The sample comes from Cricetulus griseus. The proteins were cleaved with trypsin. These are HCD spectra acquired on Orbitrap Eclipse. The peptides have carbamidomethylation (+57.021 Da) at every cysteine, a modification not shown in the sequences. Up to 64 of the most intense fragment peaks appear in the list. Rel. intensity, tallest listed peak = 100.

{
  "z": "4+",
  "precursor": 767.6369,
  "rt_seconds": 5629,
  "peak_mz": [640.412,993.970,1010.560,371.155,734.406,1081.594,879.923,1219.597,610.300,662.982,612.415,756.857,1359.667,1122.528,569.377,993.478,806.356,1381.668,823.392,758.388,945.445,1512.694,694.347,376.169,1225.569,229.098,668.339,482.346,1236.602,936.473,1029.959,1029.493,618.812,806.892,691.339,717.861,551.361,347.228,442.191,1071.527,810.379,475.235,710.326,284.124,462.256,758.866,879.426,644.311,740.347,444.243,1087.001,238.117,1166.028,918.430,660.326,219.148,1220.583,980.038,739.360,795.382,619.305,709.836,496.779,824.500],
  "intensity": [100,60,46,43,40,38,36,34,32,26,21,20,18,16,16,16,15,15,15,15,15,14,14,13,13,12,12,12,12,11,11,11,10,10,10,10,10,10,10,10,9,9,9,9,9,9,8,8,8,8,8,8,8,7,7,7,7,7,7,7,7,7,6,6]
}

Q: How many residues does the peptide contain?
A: 28 amino acid residues.

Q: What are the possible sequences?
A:
1) RVIISAPSADAPMFVMGVNQDKYDN[+0.9840]SLK [90%]

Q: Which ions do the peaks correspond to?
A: 640.412 b6, 993.970 y17^2, 1010.560 b10, 371.155 int PSAD, 1081.594 b11, 879.923 y15^2, 662.982 y17^3, 612.415 a6, 756.857 y13^2, 1122.528 y20^2, 569.377 b5, 1381.668 y12, 945.445 y16^2, 1512.694 y13, 376.169 int PMF, 1225.569 y10, 229.098 int PM, 482.346 b4, 1029.493 y18^2, 691.339 y12^2, 551.361 b5-H2O, 347.228 y3, 442.191 int PSADA, 475.235 int PMFV, 284.124 int DAP, 462.256 y4, 740.347 y6, 444.243 y4-H2O, 1087.001 y19^2, 1166.028 y21^2, 496.779 b10-H2O^2, 824.500 b8